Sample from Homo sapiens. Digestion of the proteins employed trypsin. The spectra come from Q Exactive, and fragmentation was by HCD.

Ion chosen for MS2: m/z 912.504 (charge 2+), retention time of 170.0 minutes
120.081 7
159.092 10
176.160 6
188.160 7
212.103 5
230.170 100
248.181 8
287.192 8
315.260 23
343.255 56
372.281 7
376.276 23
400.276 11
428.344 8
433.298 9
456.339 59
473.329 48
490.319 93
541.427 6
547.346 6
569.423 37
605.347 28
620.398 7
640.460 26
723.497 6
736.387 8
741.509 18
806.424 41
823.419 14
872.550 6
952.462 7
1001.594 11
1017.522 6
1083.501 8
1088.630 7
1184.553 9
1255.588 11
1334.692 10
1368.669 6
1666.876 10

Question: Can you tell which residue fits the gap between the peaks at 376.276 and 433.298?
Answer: It works out to 57.022, which fits glycine (G) (residue mass 57.021).

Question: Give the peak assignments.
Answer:
376.276: y1 +K[+229.1629]
433.298: y2 +G
490.319: y3 +G
605.347: y4 +N[+0.9840]
736.387: y5 +M
823.419: y6 +S
952.462: y7 +E
1083.501: y8 +M
1184.553: y9 +T
1255.588: y10 +A
1368.669: y11 +L
343.255: b1 +[+229.1629]-L
456.339: b2 +L
569.423: b3 +L
640.460: b4 +A
741.509: b5 +T
872.550: b6 +M
1001.594: b7 +E
1088.630: b8 +S
1334.692: b10 +MN[+0.9840]
723.497: b5-H2O
315.260: a1
428.344: a2
541.427: a3
230.170: whole tag

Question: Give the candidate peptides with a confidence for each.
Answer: [+229.1629]-LLLATMESMN[+0.9840]GGK[+229.1629] [confident, 99%]